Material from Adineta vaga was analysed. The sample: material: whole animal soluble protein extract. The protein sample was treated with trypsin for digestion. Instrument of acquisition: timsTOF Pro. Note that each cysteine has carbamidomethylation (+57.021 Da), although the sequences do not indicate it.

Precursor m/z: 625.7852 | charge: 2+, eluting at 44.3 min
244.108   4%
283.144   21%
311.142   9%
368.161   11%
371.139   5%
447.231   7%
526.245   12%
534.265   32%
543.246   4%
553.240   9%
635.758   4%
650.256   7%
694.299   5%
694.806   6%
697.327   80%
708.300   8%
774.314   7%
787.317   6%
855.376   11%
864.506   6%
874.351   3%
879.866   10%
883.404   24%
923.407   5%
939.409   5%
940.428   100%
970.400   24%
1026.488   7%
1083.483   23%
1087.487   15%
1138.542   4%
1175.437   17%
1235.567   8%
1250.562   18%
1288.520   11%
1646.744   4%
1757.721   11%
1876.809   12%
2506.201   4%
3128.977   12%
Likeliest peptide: YFGWYSQSGR
Confidence: secure
Modified residues: none; Molecular formula: C59H75N15O16; Mass error: +3.4 ppm; Intensity explained: 57%; Bond coverage: 6 of 9; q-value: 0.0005; Precursor neutral mass: 1249.556 Da; Order taken from the database: Q7-R10
Labelled peaks:
  940.43 y8+
  697.33 y6+
  534.27 y5+
  883.40 y7+
  283.14 a2+
  1250.56 precursor+
  1087.49 y9+
  368.16 b3+
  311.14 b2+
  447.23 y4+
  923.41 y8-NH3+
  244.11 int(GW)